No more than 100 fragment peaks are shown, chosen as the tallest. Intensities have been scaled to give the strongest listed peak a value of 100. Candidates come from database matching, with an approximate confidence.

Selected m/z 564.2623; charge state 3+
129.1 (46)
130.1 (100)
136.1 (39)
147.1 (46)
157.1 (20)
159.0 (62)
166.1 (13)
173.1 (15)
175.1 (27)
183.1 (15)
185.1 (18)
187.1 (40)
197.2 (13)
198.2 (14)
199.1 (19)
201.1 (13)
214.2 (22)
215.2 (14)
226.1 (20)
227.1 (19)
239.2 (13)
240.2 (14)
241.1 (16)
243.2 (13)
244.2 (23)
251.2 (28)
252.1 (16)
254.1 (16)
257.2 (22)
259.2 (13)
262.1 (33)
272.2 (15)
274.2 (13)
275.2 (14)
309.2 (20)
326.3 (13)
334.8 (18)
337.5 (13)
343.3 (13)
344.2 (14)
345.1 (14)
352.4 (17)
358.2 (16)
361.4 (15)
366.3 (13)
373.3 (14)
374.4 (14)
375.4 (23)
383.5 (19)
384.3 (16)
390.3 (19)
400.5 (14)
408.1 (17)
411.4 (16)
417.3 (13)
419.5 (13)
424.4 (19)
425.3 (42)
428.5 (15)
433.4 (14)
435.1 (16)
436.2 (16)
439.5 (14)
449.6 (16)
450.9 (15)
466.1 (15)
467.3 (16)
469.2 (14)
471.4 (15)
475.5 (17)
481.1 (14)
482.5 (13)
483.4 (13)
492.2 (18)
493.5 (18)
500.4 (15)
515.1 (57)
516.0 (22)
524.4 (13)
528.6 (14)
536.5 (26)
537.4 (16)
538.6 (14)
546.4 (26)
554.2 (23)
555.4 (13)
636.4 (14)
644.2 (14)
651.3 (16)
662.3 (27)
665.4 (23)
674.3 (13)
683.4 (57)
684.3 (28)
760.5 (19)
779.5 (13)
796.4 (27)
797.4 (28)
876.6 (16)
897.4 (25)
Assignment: KKS[Phospho]PSWTIEEYDK
ID confidence: uncertain
Other contenders: KKSPS[Phospho]WTIEEYDK [outside chance]; KKSPSWT[Phospho]IEEYDK [outside chance]
The doubt is over which residue is modified.
Organism: Mus musculus
Ions assigned (best match): 147.1 -> y1 | 262.1 -> y2 | 425.3 -> y3 | 554.2 -> y4 | 683.4 -> y5 | 796.4 -> y6 | 897.4 -> y7 | 257.2 -> b2 | 130.1 -> y1-NH3 | 244.2 -> y2-H2O | 239.2 -> b2-H2O | 240.2 -> b2-NH3 | 797.4 -> b7-H3PO4 | 129.1 -> y1-H2O or b2²⁺ | 136.1 -> immonium Y | 159.0 -> immonium W | 684.3 -> y5+i

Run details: The sample under study is from Mus musculus. Acquisition was done on Orbitrap Fusion Lumos. Fragments were measured at unit resolution, so match them within 0.5 m/z.